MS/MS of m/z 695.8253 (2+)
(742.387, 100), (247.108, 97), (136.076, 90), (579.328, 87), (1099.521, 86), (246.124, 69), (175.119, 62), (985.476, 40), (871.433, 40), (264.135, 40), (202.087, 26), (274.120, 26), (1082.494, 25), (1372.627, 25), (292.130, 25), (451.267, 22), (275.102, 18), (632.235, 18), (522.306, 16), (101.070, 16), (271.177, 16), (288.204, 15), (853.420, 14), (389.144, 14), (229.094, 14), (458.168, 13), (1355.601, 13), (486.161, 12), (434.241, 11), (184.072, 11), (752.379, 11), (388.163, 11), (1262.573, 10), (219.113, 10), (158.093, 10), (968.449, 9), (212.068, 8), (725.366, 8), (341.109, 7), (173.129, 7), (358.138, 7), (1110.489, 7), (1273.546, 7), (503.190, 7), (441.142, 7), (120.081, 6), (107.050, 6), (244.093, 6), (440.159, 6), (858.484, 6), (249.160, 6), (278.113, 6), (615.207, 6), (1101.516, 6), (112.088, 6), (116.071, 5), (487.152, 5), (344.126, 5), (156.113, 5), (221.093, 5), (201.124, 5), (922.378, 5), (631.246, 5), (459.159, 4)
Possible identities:
1. QYNNEYGAYLR: very high, 99%
Mods: none; Theoretical neutral mass: 1389.6313 Da; Intensity explained: 69%
Peaks accounted for:
(742.387, 100) (y6), (247.108, 97) (unknown), (136.076, 90) (imm. Y), (579.328, 87) (y5), (1099.521, 86) (y9), (246.124, 69) (unknown), (175.119, 62) (y1), (985.476, 40) (y8), (871.433, 40) (y7), (264.135, 40) (a2), (202.087, 26) (unknown), (274.120, 26) (b2-H2O), (1082.494, 25) (y9-NH3), (1372.627, 25) (unknown), (292.130, 25) (b2), (451.267, 22) (y3), (275.102, 18) (b2-NH3), (632.235, 18) (b5-NH3), (522.306, 16) (y4), (101.070, 16) (a1), (271.177, 16) (y2-NH3), (288.204, 15) (y2), (853.420, 14) (y7-H2O), (389.144, 14) (b3-NH3), (229.094, 14) (internal-NN), (458.168, 13) (unknown), (1355.601, 13) (unknown), (486.161, 12) (unknown), (434.241, 11) (y3-NH3), (184.072, 11) (unknown), (752.379, 11) (unknown), (388.163, 11) (b3-H2O), (1262.573, 10) (y10), (219.113, 10) (unknown), (158.093, 10) (y1-NH3), (968.449, 9) (y8-NH3), (212.068, 8) (unknown), (725.366, 8) (y6-NH3), (341.109, 7) (unknown), (173.129, 7) (unknown), (358.138, 7) (internal-NNE), (1110.489, 7) (unknown), (1273.546, 7) (unknown), (503.190, 7) (b4-NH3), (441.142, 7) (unknown), (120.081, 6) (unknown), (107.050, 6) (unknown), (244.093, 6) (internal-NE), (440.159, 6) (unknown), (858.484, 6) (unknown), (249.160, 6) (unknown), (278.113, 6) (internal-YN), (615.207, 6) (unknown), (1101.516, 6) (unknown), (112.088, 6) (imm. R-NH3), (116.071, 5) (unknown), (487.152, 5) (unknown), (344.126, 5) (unknown), (156.113, 5) (unknown), (221.093, 5) (internal-YG), (201.124, 5) (unknown), (922.378, 5) (b8-H2O), (631.246, 5) (b5-H2O), (459.159, 4) (unknown)

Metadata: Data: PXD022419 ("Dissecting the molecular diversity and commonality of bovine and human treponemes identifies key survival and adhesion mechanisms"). Recorded for this sample: material: cell pellet. Protease: trypsin. The spectra were recorded on Q Exactive.